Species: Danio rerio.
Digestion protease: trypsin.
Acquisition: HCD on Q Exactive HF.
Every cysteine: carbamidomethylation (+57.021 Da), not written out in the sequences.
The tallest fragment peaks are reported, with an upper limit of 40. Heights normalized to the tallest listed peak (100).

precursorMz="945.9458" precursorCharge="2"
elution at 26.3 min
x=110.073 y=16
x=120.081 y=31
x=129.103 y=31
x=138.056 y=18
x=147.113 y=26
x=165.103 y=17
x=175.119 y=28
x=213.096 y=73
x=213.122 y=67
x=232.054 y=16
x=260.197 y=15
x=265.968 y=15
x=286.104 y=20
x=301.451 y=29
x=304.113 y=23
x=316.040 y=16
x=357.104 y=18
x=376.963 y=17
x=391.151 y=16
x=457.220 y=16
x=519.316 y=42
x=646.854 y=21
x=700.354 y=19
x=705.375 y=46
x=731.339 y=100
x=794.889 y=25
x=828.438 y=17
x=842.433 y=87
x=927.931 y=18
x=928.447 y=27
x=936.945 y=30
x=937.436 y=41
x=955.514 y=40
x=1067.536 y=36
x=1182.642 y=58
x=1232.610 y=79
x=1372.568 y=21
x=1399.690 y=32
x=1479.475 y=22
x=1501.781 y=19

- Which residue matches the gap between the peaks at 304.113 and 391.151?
  Peak-to-peak difference 87.038; matches serine (S), residue mass 87.032.

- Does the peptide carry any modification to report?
  No.

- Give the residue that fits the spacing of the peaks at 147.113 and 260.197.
  It works out to 113.084, which fits leucine or isoleucine (L/I) (residue mass 113.084).

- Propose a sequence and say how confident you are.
  STDSTGCGGIIHADTGTIK
Assignment confidence: secure

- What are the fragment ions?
  110.073 → imm H
129.103 → y1-H2O
147.113 → y1
260.197 → y2
286.104 → b3-H2O
304.113 → b3
391.151 → b4
519.316 → y5
700.354 → y14++
705.375 → y7
842.433 → y8
936.945 → precursor-H2O++
937.436 → precursor-NH3++
955.514 → y9
1182.642 → y12
1372.568 → b14
1399.690 → y14

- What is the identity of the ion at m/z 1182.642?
  The annotation at m/z 1182.642 is y12, which stands for the last 12 residues (GGIIHADTGTIK), charge 1+.

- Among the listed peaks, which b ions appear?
  b3, b4 and b14.

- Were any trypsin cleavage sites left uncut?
  Zero.

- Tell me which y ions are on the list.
  y1, y2, y5, y7, y8, y9, y12 and y14.